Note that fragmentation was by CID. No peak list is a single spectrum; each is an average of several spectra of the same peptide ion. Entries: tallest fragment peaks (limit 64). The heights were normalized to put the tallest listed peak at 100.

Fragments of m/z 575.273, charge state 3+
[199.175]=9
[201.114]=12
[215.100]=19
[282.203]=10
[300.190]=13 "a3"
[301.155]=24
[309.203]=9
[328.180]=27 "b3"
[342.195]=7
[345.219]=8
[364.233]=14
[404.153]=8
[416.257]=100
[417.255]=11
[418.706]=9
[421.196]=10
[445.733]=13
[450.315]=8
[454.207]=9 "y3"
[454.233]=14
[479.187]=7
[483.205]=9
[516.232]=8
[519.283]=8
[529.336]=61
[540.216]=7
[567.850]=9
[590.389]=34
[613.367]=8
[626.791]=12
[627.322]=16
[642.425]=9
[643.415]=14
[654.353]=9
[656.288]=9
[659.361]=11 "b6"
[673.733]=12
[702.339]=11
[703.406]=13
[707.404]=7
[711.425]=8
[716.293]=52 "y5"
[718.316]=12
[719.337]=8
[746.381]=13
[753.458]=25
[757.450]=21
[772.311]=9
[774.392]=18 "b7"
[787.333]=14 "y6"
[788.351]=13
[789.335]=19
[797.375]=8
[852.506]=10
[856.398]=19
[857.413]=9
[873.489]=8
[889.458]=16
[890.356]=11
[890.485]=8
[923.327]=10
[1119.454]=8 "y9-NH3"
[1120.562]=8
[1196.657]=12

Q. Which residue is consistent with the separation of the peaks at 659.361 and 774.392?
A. Gap of 115.031 observed, consistent with residue mass 115.027 for aspartate (D).

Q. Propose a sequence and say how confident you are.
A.
1) IVDIFADYADFC(+57.02)FK, 99%

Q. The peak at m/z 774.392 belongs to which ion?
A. What appears at m/z 774.392 is b7, namely the first 7 residues (IVDIFAD), charge 1+.

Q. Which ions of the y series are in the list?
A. y3, y5 and y6.

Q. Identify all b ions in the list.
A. b3, b6 and b7.